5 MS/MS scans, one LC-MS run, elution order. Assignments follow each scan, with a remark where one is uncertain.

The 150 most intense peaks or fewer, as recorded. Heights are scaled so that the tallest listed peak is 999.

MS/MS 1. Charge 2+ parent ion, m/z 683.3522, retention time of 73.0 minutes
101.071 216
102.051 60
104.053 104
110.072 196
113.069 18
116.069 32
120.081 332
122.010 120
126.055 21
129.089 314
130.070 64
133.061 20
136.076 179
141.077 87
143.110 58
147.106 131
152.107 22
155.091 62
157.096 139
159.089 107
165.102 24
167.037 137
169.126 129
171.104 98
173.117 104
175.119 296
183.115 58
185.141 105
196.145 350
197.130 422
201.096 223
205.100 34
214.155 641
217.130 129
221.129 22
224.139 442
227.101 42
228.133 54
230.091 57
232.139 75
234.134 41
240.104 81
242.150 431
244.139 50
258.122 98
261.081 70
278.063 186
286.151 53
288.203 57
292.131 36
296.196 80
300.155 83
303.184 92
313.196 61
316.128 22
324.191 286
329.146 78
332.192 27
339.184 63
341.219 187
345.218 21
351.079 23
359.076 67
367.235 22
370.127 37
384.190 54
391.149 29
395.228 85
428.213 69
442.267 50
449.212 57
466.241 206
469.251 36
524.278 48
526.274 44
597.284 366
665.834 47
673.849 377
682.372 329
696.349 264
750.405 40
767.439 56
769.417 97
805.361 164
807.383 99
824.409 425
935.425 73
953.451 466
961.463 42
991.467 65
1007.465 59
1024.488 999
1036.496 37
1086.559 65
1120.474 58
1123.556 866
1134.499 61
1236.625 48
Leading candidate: QLVAEQVMYQR as its M+1 isotope (prob. 99%)
Chemical formula: C59H97N17O18S
Annotation: 101.071 -> a1; 104.053 -> imm(M); 136.076 -> imm(Y); 175.119 -> y1; 214.155 -> a2; 224.139 -> b2-H2O; 228.133 -> internal-QV; 242.150 -> b2; 286.151 -> y2-NH3; 292.131 -> internal-YQ; 300.155 -> internal-VAE; 324.191 -> b3-NH3; 329.146 -> internal-AEQ; 341.219 -> b3; 395.228 -> b4-NH3; 428.213 -> internal-VAEQ; 449.212 -> y3-NH3; 466.241 -> y3; 597.284 -> y4; 673.849 -> precursor-H2O++; 696.349 -> y5; 807.383 -> y6-NH3; 824.409 -> y6; 953.451 -> y7; 1007.465 -> y8-NH3; 1024.488 -> y8; 1123.556 -> y9

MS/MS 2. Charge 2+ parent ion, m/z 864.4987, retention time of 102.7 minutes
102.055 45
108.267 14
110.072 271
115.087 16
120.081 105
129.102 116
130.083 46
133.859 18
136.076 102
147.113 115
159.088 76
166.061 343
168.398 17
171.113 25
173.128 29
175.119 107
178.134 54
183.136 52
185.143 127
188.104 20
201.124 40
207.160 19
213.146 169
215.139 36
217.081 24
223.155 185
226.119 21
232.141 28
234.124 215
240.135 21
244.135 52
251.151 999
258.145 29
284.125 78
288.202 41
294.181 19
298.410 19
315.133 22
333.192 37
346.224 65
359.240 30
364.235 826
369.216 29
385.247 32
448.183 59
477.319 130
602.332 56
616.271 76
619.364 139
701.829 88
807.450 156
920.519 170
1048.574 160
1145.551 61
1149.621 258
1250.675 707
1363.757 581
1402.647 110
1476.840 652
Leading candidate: IHLITTQSTLPYALR as its M+1 isotope (prob. 99%)
Chemical formula: C79H131N21O22
Annotation: 110.072 -> imm(H); 136.076 -> imm(Y); 175.119 -> y1; 215.139 -> internal-IT; 223.155 -> a2; 251.151 -> b2; 288.202 -> y2; 346.224 -> b3-H2O; 359.240 -> y3; 364.235 -> b3; 477.319 -> b4; 602.332 -> y5-NH3; 807.450 -> y14++; 920.519 -> y8; 1048.574 -> y9; 1149.621 -> y10; 1250.675 -> y11; 1363.757 -> y12; 1476.840 -> y13

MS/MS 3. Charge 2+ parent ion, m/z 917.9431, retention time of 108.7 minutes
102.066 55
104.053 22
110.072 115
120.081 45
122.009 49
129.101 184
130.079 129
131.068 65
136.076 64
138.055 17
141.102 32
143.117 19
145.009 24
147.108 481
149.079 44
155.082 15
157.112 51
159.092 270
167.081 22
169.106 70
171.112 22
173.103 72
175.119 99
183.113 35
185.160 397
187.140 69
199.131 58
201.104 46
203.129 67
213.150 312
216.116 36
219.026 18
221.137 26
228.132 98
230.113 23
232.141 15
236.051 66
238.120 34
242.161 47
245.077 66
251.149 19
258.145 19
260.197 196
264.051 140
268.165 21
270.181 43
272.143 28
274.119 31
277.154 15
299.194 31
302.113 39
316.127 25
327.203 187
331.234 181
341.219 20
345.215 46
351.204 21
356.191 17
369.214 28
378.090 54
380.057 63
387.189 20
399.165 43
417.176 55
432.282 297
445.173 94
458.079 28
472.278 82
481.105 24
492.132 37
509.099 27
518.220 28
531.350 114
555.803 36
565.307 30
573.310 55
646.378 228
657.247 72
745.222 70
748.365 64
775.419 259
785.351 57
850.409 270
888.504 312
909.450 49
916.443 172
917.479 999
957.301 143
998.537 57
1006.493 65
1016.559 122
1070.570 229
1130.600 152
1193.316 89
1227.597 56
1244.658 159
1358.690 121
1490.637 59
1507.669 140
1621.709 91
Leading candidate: VLNC[Methylthio]NNNQLEDVTALK as its M+1 isotope (prob. 99%)
Chemical formula: C75H128N22O27S2
From protein: Leucine-rich repeat and WD repeat-containing protein 1 (LRWD1, A0A8V1AHE4)
Location: 241-256
Species: Gallus gallus
Annotation: 129.101 -> y1-H2O; 260.197 -> y2; 327.203 -> b3; 331.234 -> y3; 356.191 -> internal-NQL; 378.090 -> internal-NC[Methylthio]N; 387.189 -> internal-DVTA; 432.282 -> y4; 492.132 -> internal-NC[Methylthio]NN; 531.350 -> y5; 646.378 -> y6; 775.419 -> y7; 888.504 -> y8; 1016.559 -> y9; 1130.600 -> y10; 1244.658 -> y11; 1358.690 -> y12

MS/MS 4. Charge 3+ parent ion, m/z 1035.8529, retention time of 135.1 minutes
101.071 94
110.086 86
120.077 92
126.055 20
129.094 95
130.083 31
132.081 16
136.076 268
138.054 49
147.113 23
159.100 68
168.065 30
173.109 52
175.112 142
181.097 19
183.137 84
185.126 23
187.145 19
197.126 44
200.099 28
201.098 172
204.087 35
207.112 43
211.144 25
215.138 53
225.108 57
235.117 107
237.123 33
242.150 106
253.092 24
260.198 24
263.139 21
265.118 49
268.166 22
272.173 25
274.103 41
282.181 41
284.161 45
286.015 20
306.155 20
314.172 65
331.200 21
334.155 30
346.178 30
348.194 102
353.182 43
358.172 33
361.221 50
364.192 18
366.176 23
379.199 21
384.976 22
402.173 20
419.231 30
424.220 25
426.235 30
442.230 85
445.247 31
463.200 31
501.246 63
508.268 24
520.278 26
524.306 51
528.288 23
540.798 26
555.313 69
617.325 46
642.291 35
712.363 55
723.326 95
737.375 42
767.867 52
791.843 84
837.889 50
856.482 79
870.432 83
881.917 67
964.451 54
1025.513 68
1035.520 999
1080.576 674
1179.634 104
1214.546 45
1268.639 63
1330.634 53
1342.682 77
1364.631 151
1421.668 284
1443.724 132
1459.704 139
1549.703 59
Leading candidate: AEIQIDDNKDGTYVVTYVPLSAGMYTIK as its M+1 isotope (prob. 80%); else AEIQIDDN[Deamidated]KDGTYVVTYVPLSAGMYTIK (prob. 5%)
Annotation (first sequence): 101.071 -> imm(Q); 136.076 -> imm(Y); 147.113 -> y1; 260.198 -> y2; 274.103 -> internal-DGT; 314.172 -> b3; 358.172 -> internal-DNK; 424.220 -> b4-H2O; 426.235 -> internal-PLSAG; 442.230 -> b4; 524.306 -> y4; 540.798 -> y10++; 555.313 -> b5; 642.291 -> b12-NH3++; 712.363 -> y6; 723.326 -> b13-H2O++; 870.432 -> y8; 881.917 -> b16++; 1035.520 -> precursor+++; 1080.576 -> y10; 1179.634 -> y11; 1342.682 -> y12; 1443.724 -> y26-H2O++

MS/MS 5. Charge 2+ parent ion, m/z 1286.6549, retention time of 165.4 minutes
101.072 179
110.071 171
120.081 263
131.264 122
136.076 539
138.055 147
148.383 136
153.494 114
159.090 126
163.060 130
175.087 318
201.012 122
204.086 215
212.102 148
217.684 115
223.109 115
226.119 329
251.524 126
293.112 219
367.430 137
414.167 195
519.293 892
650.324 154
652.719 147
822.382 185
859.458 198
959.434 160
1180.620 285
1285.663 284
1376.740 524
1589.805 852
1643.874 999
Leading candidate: SYYEQTGVGPLPVVLFNGMPFQK as its M+1 isotope (prob. 90%)
Chemical formula: C121H179N27O33S
From protein: UDP-glucose ceramide glucosyltransferase-like 1 (UGGT1, A0A8V1A016)
Location: 598-620
Species: Gallus gallus
Annotation: 101.072 -> imm(Q); 120.081 -> imm(F); 136.076 -> imm(Y); 223.109 -> a2; 293.112 -> internal-YE; 414.167 -> b3; 519.293 -> y4; 1180.620 -> y10; 1376.740 -> y12

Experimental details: The sample was taken from Gallus gallus. Experimental condition: strain: specific-pathogen-free White Leghorn; material: spleen; time: 4 days post-infection. Enzymatic digestion was performed using trypsin. Acquisition instrument: Q Exactive.